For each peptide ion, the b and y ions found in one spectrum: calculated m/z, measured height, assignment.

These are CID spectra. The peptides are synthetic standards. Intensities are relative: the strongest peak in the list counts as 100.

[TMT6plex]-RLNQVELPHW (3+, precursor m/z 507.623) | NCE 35
205.097 <5> [y(1)] 307.203 <1> [b(3)²⁺] 342.156 <6> [y(2)]
371.232 <2> [b(4)²⁺] 386.271 <1> [b(1)] 420.766 <6> [b(5)²⁺]
454.735 <1> [y(7)²⁺] 485.288 <58> [b(6)²⁺] 499.355 <5> [b(2)]
541.830 <100> [b(7)²⁺] 552.293 <2> [y(4)] 568.298 <4> [y(9)²⁺]
590.356 <61> [b(8)²⁺] 658.885 <34> [b(9)²⁺] 681.336 <4> [y(5)]
969.568 <2> [b(6)] 1082.652 <4> [b(7)]

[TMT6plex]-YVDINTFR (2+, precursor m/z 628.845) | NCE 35
322.187 <2> [y(2)] 393.234 <8> [b(1)] 423.235 <2> [y(3)]
492.302 <5> [b(2)] 537.278 <2> [y(4)] 607.329 <100> [b(3)]
650.362 <85> [y(5)] 720.413 <6> [b(4)] 765.389 <6> [y(6)]
834.456 <8> [b(5)] 864.457 <9> [y(7)] 935.504 <7> [b(6)]
1082.572 <6> [b(7)]

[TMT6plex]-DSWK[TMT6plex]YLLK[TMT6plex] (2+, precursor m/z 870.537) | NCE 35
345.197 <3> [b(1)] 376.276 <10> [y(1)] 432.229 <2> [b(2)]
488.287 <1> [b(4)²⁺] 489.360 <7> [y(2)] 561.886 <3> [y(5)²⁺]
569.818 <2> [b(5)²⁺] 602.444 <5> [y(3)] 618.308 <2> [b(3)]
626.361 <5> [b(6)²⁺] 654.926 <2> [y(6)²⁺] 682.903 <6> [b(7)²⁺]
698.442 <100> [y(7)²⁺] 765.507 <10> [y(4)] 975.566 <7> [b(4)]
1122.765 <5> [y(5)] 1138.630 <6> [b(5)] 1251.714 <9> [b(6)]
1308.844 <2> [y(6)] 1364.798 <13> [b(7)] 1395.876 <6> [y(7)]

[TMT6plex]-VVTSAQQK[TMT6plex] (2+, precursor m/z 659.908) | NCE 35
329.239 <69> [b(1)] 352.219 <3> [y(4)²⁺] 376.276 <47> [y(1)]
395.735 <1> [y(5)²⁺] 428.307 <49> [b(2)] 446.258 <6> [y(6)²⁺]
495.793 <3> [y(7)²⁺] 504.334 <35> [y(2)] 529.355 <28> [b(3)]
616.387 <47> [b(4)] 632.393 <32> [y(3)] 687.424 <16> [b(5)]
703.430 <29> [y(4)] 790.462 <51> [y(5)] 815.482 <30> [b(6)]
891.510 <82> [y(6)] 943.541 <23> [b(7)] 990.578 <100> [y(7)]

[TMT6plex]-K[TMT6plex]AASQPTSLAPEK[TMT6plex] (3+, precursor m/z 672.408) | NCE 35
301.689 <6> [y(3)²⁺] 337.208 <1> [y(4)²⁺] 365.255 <1> [b(3)²⁺]
376.276 <16> [y(1)] 408.771 <2> [b(4)²⁺] 472.800 <30> [b(5)²⁺]
487.790 <1> [y(7)²⁺] 505.318 <6> [y(2)] 521.326 <2> [b(6)²⁺]
536.316 <3> [y(8)²⁺] 571.850 <27> [b(7)²⁺] 587.428 <2> [b(1)]
600.345 <1> [y(9)²⁺] 602.371 <100> [y(3)] 615.366 <26> [b(8)²⁺]
658.465 <13> [b(2)] 707.427 <74> [b(10)²⁺] 729.502 <1> [b(3)]
786.492 <7> [y(5)] 816.534 <2> [b(4)] 820.475 <3> [b(12)²⁺]
873.524 <6> [y(6)] 944.593 <14> [b(5)] 974.572 <2> [y(7)]
1071.625 <7> [y(8)] 1229.725 <1> [b(8)] 1413.847 <2> [b(10)]

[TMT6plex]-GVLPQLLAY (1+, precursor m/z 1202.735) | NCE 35
386.260 <16> [b(2)] 499.344 <57> [b(3)] 596.397 <2> [b(4)]
704.398 <14> [y(6)] 724.456 <35> [b(5)] 817.482 <5> [y(7)]
837.540 <70> [b(6)] 950.624 <100> [b(7)] 1021.661 <98> [b(8)]

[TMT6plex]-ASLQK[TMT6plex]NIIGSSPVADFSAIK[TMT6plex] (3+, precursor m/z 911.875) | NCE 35
301.207 <3> [b(1)] 376.276 <27> [y(1)] 388.239 <4> [b(2)]
489.360 <18> [y(2)] 490.784 <4> [y(7)²⁺] 493.824 <7> [b(5)²⁺]
501.323 <4> [b(3)] 550.845 <58> [b(6)²⁺] 560.397 <16> [y(3)]
588.845 <7> [y(9)²⁺] 607.387 <82> [b(7)²⁺] 629.382 <7> [b(4)]
632.361 <1> [y(10)²⁺] 647.429 <29> [y(4)] 663.929 <53> [b(8)²⁺]
692.440 <22> [b(9)²⁺] 735.956 <30> [b(10)²⁺] 760.930 <2> [y(13)²⁺]
779.472 <97> [b(11)²⁺] 794.497 <58> [y(5)] 817.472 <2> [y(14)²⁺]
827.998 <2> [b(12)²⁺] 874.493 <1> [y(15)²⁺] 877.532 <28> [b(13)²⁺]
913.051 <3> [b(14)²⁺] 970.565 <100> [b(15)²⁺] 980.561 <31> [y(7)]
986.640 <3> [b(5)] 1044.099 <27> [b(16)²⁺] 1053.122 <7> [y(16)²⁺]
1079.630 <9> [y(8)] 1087.615 <20> [b(17)²⁺] 1100.683 <7> [b(6)]
1117.151 <6> [y(17)²⁺] 1123.133 <21> [b(18)²⁺] 1173.693 <4> [y(18)²⁺]
1176.683 <68> [y(9)] 1179.675 <22> [b(19)²⁺] 1213.767 <9> [b(7)]
1217.209 <12> [y(19)²⁺] 1263.715 <13> [y(10)] 1326.851 <11> [b(8)]
1350.747 <8> [y(11)] 1383.872 <4> [b(9)] 1407.768 <29> [y(12)]
1470.904 <5> [b(10)] 1520.852 <9> [y(13)] 1557.937 <8> [b(11)]
1633.936 <1> [y(14)] 1747.979 <1> [y(15)]

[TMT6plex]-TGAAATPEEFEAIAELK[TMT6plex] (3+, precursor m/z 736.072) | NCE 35
376.276 <94> [y(1)] 459.276 <2> [b(3)] 489.360 <60> [y(2)]
530.314 <3> [b(4)] 601.351 <11> [b(5)] 618.402 <54> [y(3)]
689.440 <43> [y(4)] 702.398 <100> [b(6)] 704.382 <8> [y(10)²⁺]
752.908 <2> [y(11)²⁺] 802.524 <10> [y(5)] 803.432 <3> [y(12)²⁺]
838.951 <2> [y(13)²⁺] 873.561 <3> [y(6)] 874.469 <2> [y(14)²⁺]
928.494 <3> [b(8)] 1057.536 <8> [b(9)] 1204.605 <3> [b(10)]
1333.647 <3> [b(11)] 1404.684 <6> [b(12)]

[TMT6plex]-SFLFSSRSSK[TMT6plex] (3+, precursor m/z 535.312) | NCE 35
317.202 <2> [b(1)] 353.724 <1> [y(4)²⁺] 376.276 <8> [y(1)]
397.240 <3> [y(5)²⁺] 440.756 <2> [y(6)²⁺] 463.308 <13> [y(2)]
464.271 <8> [b(2)] 514.290 <6> [y(7)²⁺] 527.798 <13> [b(7)²⁺]
550.340 <29> [y(3)] 570.832 <6> [y(8)²⁺] 577.355 <17> [b(3)]
614.830 <3> [b(9)²⁺] 644.367 <12> [y(9)²⁺] 706.441 <3> [y(4)]
724.423 <100> [b(4)] 793.473 <3> [y(5)] 811.455 <9> [b(5)]
880.505 <1> [y(6)] 898.487 <3> [b(6)]

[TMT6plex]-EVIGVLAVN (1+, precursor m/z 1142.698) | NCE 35
359.213 <6> [b(1)] 458.281 <13> [b(2)] 571.365 <19> [b(3)]
628.387 <26> [b(4)] 727.455 <56> [b(5)] 840.539 <63> [b(6)]
911.576 <97> [b(7)] 1010.645 <100> [b(8)]

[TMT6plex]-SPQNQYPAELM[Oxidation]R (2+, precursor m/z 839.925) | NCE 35
317.202 <67> [b(1)] 732.371 <67> [y(6)] 784.415 <33> [b(5)]
947.478 <100> [b(6)] 1244.611 <67> [b(9)] 1362.647 <67> [y(11)]

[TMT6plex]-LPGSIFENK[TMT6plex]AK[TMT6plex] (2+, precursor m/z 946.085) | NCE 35
343.254 <14> [b(1)] 376.276 <3> [y(1)] 447.313 <2> [y(2)]
497.328 <1> [b(3)] 584.361 <3> [b(4)] 597.866 <1> [y(6)²⁺]
654.408 <1> [y(7)²⁺] 697.445 <5> [b(5)] 697.924 <3> [y(8)²⁺]
722.932 <3> [b(9)²⁺] 758.450 <3> [b(10)²⁺] 774.961 <100> [y(10)²⁺]
804.571 <3> [y(3)] 844.513 <2> [b(6)] 918.614 <10> [y(4)]
973.556 <6> [b(7)] 1047.656 <4> [y(5)] 1087.599 <2> [b(8)]
1194.725 <9> [y(6)] 1307.809 <3> [y(7)] 1394.841 <3> [y(8)]
1444.856 <2> [b(9)] 1451.862 <1> [y(9)] 1515.894 <4> [b(10)]
1548.915 <57> [y(10)]

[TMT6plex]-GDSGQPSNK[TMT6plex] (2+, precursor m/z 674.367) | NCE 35
287.192 <6> [b(1)] 376.276 <29> [y(1)] 401.735 <5> [y(5)²⁺]
402.219 <100> [b(2)] 430.245 <1> [y(6)²⁺] 473.761 <9> [y(7)²⁺]
489.251 <19> [b(3)] 490.319 <25> [y(2)] 531.275 <2> [y(8)²⁺]
546.272 <19> [b(4)] 577.351 <12> [y(3)] 771.383 <4> [b(6)]
802.462 <3> [y(5)] 858.415 <14> [b(7)] 859.484 <23> [y(6)]
946.516 <82> [y(7)] 972.458 <25> [b(8)] 1061.542 <6> [y(8)]